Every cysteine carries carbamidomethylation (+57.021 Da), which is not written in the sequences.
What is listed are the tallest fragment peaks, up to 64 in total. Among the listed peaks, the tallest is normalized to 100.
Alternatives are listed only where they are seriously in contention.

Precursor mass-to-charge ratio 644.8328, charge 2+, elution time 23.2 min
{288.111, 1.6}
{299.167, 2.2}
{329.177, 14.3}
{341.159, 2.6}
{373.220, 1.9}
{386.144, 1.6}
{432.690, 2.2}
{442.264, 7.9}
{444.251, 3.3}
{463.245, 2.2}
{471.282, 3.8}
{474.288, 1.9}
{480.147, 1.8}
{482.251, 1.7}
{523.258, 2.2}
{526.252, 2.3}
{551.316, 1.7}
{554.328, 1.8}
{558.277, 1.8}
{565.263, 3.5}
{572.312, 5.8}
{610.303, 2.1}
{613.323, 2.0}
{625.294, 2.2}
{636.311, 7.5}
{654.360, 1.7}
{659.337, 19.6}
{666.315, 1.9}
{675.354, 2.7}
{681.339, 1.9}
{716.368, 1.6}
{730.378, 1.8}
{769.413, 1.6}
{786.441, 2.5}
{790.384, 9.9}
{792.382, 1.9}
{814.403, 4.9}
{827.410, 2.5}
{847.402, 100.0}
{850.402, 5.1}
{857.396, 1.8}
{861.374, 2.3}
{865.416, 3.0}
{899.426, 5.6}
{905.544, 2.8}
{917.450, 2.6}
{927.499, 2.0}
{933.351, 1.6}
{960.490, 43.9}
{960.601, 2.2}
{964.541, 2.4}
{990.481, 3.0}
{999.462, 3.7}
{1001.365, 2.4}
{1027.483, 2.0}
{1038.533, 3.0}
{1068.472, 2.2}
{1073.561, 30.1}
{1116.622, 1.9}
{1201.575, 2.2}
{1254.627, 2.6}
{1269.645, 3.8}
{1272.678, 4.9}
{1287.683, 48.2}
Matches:
1. TNLLGMSQAPTR [0.99]
Theoretical neutral mass: 1287.6605 Da; Mass error: -7.3 ppm; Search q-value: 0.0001; From protein: Eukaryotic translation initiation factor 3 subunit A (TIF32, A0A9W4UKF9); Termini: one end was not made by the enzyme; Residues the ladder does not order: T1-N2, P10-R12
Fragment matches:
y8: 847.402
y9: 960.490
y10: 1073.561
y6: 659.337
b3: 329.177
y7: 790.384
b4: 442.264
parent-NH3^2: 636.311
y5: 572.312
b9-NH3: 899.426
y4: 444.251
b8-H2O: 827.410
y3: 373.220
b5-NH3: 482.251

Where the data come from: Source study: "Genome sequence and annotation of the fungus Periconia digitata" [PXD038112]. Species of origin: Periconia digitata. Experimental condition: strain: Y3 (CNCM I-4278); material: mycelium. Proteins were proteolysed with trypsin. What were the spectra measured on? timsTOF Pro.